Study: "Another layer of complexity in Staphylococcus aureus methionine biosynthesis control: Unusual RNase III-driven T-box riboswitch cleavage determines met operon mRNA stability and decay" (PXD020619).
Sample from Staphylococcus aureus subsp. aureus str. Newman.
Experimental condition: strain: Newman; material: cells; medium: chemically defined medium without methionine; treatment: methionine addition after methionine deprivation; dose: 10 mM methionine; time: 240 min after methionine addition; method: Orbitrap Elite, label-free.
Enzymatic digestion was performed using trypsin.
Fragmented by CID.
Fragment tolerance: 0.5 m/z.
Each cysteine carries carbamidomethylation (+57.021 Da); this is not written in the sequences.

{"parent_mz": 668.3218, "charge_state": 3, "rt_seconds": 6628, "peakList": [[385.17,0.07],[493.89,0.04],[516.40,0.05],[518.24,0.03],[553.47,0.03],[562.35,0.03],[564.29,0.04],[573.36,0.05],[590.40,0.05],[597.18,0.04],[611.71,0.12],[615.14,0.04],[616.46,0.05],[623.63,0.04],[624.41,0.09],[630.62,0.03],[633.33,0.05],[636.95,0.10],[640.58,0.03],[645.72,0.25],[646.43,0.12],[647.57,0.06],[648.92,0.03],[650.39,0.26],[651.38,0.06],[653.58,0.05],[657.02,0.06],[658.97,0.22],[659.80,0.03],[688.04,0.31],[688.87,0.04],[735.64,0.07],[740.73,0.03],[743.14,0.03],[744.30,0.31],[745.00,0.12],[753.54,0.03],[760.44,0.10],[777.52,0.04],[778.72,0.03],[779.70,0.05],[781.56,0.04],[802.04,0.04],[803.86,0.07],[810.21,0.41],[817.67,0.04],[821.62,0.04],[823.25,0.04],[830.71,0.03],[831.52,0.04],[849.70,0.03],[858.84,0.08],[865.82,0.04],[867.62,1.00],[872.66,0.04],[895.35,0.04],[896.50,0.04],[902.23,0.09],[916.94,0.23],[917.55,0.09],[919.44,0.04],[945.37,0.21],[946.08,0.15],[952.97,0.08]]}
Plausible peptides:
* LGVDMINDQWAGLYDHR, almost certain
PTMs: none | Mass error: +3.4 ppm | Share of listed intensity explained: 47% | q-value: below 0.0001 | Taxon: Staphylococcus aureus | Observed mass: 2001.944 Da | Stretches of unproven order: N7-W10, G12-L13, Y14-R17
Marked peaks: 590.40 [y4+]; 760.44 [y6+]; 831.52 [y7+]; 688.04 [y11++]; 744.30 [y12++]; 810.21 [y13++]; 867.62 [y14++]; 916.94 [y15++]; 611.71 [y15+++]; 945.37 [y16++]; 385.17 [b4+]; 516.40 [b5+]